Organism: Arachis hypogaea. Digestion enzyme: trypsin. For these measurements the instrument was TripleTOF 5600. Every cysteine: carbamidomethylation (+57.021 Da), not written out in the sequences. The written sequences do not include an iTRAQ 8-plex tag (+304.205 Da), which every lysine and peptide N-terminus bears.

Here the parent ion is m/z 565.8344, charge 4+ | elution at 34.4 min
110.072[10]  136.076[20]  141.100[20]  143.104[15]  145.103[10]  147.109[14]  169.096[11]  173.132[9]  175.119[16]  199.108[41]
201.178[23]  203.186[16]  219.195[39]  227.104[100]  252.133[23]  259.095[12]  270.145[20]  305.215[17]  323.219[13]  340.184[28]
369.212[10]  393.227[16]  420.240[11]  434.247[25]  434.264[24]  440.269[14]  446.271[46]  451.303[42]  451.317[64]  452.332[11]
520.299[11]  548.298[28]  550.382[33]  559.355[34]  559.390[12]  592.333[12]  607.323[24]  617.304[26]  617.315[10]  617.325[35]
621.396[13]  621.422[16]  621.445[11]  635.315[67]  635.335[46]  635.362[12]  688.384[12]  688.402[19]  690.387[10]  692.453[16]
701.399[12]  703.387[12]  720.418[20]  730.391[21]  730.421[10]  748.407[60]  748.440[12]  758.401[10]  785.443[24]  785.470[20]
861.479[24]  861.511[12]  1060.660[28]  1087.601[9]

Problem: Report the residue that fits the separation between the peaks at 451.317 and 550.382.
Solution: The interval measures 99.065 and matches valine (V), residue mass 99.068.

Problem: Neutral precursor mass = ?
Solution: Computed: 2259.308 Da. Method: (m/z − 1.00728) × 4.

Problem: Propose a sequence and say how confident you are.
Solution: {"ENSIIPEIPATVAAVK": "confident"}

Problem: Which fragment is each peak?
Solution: internal PAT-H2O (252.13), internal PAT (270.15), internal IPE (340.18), internal PATV (369.21), b1 (434.25), y1 (451.32), a2 (520.30), b2 (548.30), y2 (550.38), b3-H2O (617.32), y3 (621.42), b3 (635.34), y4 (692.45), a4 (720.42), b4-H2O (730.39), b4 (748.41), b5 (861.51), y8 (1060.66), b7 (1087.60)

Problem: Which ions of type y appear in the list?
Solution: y1, y2, y3, y4 and y8.

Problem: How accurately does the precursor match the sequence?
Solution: Since the calculated m/z is 565.8398, the error works out to -9.5 ppm.

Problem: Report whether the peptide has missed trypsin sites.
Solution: No missed cleavages.

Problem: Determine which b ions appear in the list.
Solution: b1, b2, b3, b4, b5 and b7.